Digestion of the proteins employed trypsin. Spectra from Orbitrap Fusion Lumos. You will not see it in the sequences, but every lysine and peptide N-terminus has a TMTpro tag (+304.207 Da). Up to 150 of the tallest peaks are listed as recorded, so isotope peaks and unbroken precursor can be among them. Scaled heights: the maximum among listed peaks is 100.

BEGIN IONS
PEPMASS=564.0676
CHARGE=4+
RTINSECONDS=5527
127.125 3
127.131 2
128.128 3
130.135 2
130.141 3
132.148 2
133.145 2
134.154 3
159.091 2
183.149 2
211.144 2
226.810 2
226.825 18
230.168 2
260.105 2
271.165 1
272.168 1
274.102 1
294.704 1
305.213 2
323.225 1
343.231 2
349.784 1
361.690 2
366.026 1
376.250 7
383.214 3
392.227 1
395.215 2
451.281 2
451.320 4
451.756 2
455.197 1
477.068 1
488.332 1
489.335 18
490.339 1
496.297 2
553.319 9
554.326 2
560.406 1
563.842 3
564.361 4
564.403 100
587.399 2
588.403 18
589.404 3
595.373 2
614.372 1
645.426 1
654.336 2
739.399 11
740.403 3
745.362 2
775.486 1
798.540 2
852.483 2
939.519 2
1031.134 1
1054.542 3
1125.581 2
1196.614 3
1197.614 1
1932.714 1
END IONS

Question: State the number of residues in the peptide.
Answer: It has 18 residues.

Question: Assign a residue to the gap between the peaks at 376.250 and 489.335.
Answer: Between the peaks lies a gap of 113.085, matching leucine or isoleucine (L/I), for which the residue mass is 113.084.

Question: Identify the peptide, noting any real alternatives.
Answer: AIVPLMQAADSIWGIHAR - confident, 99%

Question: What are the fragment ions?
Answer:
127.125 reporter ion
127.131 reporter ion
128.128 reporter ion
130.135 reporter ion
130.141 reporter ion
132.148 reporter ion
133.145 reporter ion
134.154 reporter ion
159.091 imm(W)
183.149 int PL-CO
211.144 int PL
260.105 int MQ
274.102 int ADS
305.213 cleaved tag
361.690 y6-NH3^2+
376.250 b1
383.214 y3
489.335 b2
490.339 b2 13C
496.297 y4
553.319 y5
554.326 y5 13C
560.406 a3
588.403 b3
589.404 b3 13C
739.399 y6
740.403 y6 13C
798.540 b5
852.483 y7
939.519 y8
1054.542 y9
1125.581 y10
1196.614 y11
1197.614 y11 13C